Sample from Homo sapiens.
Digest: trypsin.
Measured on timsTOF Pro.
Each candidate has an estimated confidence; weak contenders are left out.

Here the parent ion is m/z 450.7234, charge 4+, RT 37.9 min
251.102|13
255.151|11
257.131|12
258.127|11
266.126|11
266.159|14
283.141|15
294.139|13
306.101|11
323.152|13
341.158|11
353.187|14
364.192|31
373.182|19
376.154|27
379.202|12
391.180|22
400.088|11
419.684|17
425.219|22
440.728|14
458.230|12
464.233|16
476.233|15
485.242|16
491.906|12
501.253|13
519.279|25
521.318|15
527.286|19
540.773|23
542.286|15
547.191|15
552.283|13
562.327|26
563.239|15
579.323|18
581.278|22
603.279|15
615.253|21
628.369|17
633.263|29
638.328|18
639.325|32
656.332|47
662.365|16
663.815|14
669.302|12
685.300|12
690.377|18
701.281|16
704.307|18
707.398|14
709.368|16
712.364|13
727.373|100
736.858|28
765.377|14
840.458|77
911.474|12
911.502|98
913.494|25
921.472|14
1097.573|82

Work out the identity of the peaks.
391.180: y3 +EDK, 519.279: y4 +K, 656.332: y5 +H, 727.373: y6 +A, 364.192: y6^2+, 840.458: y7 +L, 911.502: y8 +A, 1097.573: y9 +W, 736.858: y12^2+ +PDY, 425.219: b6, 638.328: y5-H2O, 709.368: y6-H2O, 540.773: y9-NH3^2+, 685.300: b8-H2O, 266.159: internal HK, 376.154: internal PDY, 633.263: internal PDYWA

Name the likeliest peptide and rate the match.
AGGAAPDYWALAHKEDK
Confidence: confident
Close rivals: none found

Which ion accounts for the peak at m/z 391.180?
m/z 391.180 is assigned as y3, that is, the last 3 residues (EDK), charge 1+.

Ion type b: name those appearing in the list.
b6.

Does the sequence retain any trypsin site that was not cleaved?
Missed cleavage count: 1; located after K14.